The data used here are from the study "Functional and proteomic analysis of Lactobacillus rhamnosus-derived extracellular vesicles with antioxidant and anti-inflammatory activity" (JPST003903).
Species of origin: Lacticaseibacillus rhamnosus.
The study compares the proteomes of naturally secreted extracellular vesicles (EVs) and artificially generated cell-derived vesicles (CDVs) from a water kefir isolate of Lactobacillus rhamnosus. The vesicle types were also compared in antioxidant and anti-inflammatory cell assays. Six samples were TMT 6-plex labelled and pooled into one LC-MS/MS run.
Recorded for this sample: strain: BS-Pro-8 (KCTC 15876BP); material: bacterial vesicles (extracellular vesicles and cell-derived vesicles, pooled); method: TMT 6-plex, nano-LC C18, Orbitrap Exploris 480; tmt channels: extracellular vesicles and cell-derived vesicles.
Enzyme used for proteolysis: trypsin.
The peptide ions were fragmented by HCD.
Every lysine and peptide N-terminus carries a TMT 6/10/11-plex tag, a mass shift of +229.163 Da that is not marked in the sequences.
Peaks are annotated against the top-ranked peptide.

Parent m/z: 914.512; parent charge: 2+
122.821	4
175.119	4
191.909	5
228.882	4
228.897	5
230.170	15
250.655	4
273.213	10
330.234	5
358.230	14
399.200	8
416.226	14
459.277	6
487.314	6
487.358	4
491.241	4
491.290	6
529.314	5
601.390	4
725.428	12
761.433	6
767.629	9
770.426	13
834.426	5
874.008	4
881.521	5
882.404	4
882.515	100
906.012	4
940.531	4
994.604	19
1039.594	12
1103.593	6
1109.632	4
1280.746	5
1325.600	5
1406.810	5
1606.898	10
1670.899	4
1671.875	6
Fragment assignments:
mz,ion
175.119,y1 +R
416.226,y4 +PGS
529.314,y5 +I
725.428,y7 +PV
881.521,y9 +GV
994.604,y10 +I
1109.632,y11 +D
358.230,b1 +Q
459.277,b2 +T
834.426,b5 +M(+15.99)ID
1103.593,b8 +IGV
399.200,y4-NH3
1406.810,y14-CH4SO
770.426,b5-CH4SO
940.531,b7-CH4SO
1039.594,b8-CH4SO
330.234,a1
882.515,precursor-CH4SO++
230.170,cleaved tag
Best match: QTM(+15.99)IDIGVPVIPGSR
Probability: 99%
Lower-ranked matches: none
Modifications: oxidation on M3; Bond coverage: 9 of 14; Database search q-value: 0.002; Precursor neutral mass: 1827.009 Da